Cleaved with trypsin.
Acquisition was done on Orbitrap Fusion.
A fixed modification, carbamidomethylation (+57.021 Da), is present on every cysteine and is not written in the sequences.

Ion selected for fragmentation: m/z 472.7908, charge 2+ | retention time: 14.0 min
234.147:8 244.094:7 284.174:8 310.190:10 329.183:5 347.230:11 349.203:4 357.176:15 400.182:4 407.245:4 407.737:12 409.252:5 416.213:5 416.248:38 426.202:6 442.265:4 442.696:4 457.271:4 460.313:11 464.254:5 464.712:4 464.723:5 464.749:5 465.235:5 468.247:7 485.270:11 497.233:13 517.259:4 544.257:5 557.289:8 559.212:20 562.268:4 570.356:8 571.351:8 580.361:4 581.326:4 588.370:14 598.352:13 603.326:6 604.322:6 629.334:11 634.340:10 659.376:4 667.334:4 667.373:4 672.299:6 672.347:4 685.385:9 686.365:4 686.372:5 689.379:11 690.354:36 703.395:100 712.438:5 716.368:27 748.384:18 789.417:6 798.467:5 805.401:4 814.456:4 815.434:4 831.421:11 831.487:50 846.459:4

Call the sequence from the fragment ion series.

Converting the precursor at m/z 472.7908 (2+) to neutral mass gives 943.567 Da.

Starting from water plus a proton (19.018), the y series reads from the C-terminus:
y2 234.147: +215.129 = a gap that fits K + S (order open)
y3 347.230: +113.083 = L/I
y4 460.313: +113.083 = L/I
y5 588.370: +128.057 = Q
y6 703.395: +115.025 = D
y7 831.487: +128.092 = K
How far from the last y ion to MH+? 113.09 = L/I

The b series goes from the N-terminus, and its starting value is a proton (1.007):
b? 485.270: +484.263 = a gap of unknown composition
b? 598.352: +113.082 = L/I
b? 798.467: +200.115 = a gap that fits L/I + S, or T + V (order open)
From the last b ion to the whole peptide (MH+, less water): 128.10 = K

b 798.467 plus y 234.147 differs from the neutral mass plus two protons by 87.03 = S

The peptide IKDQILSK is the match, with a theoretical mass of 943.570 Da. Note that the steps do not separate L from I.

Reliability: firm, 99%
Peak annotations: 234.147 y(2) | 347.230 y(3) | 460.313 y(4) | 588.370 y(5) | 703.395 y(6) | 831.487 y(7) | 416.248 y(7)(2+) | 485.270 b(4) | 598.352 b(5) | 798.467 b(7) | 570.356 y(5)-18 | 571.351 y(5)-17 | 685.385 y(6)-18 | 686.372 y(6)-17 | 814.456 y(7)-17 | 407.245 y(7)-18(2+) | 407.737 y(7)-17(2+) | 468.247 b(4)-17 | 581.326 b(5)-17 | 244.094 internal DQ | 357.176 internal DQI | 442.265 internal QILS